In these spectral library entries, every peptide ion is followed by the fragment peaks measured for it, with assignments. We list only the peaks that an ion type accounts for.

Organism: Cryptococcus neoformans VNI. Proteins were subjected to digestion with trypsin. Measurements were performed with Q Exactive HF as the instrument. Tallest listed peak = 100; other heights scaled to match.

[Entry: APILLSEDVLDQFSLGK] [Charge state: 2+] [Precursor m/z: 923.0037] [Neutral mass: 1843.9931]
m/z	интенсивность (%)	отнесение
70.066	17	imm(P)
72.081	21	imm(V)
84.081	5	imm(K-NH3)
86.097	83	imm(L/I)
102.055	5	imm(E)
120.081	17	imm(F)
129.102	5	y1-H2O
141.102	14	a2
147.112	9	y1
169.097	35	b2
183.149	11	internal PI-CO
186.124	7	y2-H2O
204.134	43	y2
211.144	14	internal PI
229.118	6	internal LD
282.181	56	b3
317.217	19	y3
324.227	20	internal PIL
367.270	28	a4
395.265	100	b4
404.250	31	y4
437.312	18	internal PILL
480.355	23	a5
508.348	50	b5
551.318	18	y5
577.370	7	b6-H2O
679.376	9	y6
706.406	6	b7-H2O
794.405	10	y7
END
Confidence in the match: 99%

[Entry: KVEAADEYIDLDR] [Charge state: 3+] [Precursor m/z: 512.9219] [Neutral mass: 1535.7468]
m/z	интенсивность (%)	отнесение
72.081	12	imm(V)
84.045	5	imm(E-H2O)
84.081	8	imm(K-NH3)
86.097	100	imm(L/I)
88.040	3	imm(D)
102.055	11	imm(E)
136.076	74	imm(Y)
175.119	14	y1
201.123	6	internal VE-CO
228.170	1	b2
229.118	6	internal VE
245.077	5	internal DE
249.159	6	internal YI-CO
273.119	1	y2-NH3
277.155	2	internal YI
290.145	5	y2
300.155	3	internal VEA
316.174	2	y5(2+)
342.202	2	internal IDL
357.212	2	b3
387.150	2	internal EAAD
397.705	2	y6(2+)
403.229	22	y3
499.287	5	b5
518.256	61	y4
614.315	7	b6
631.340	24	y5
743.355	12	b7
794.404	3	y6
906.423	3	b8
END
Confidence in the match: 99%

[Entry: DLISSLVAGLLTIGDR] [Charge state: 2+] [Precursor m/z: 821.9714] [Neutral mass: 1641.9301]
m/z	интенсивность (%)	отнесение
72.081	42	imm(V)
86.097	100	imm(L/I)
175.119	16	y1
201.124	8	a2
229.118	20	b2
342.202	21	b3
347.168	20	y3
460.252	12	y4
498.256	13	b5-H2O
561.299	16	y5
611.340	18	b6-H2O
674.385	11	y6
844.487	9	y8
915.522	9	y9
END
Confidence in the match: 99%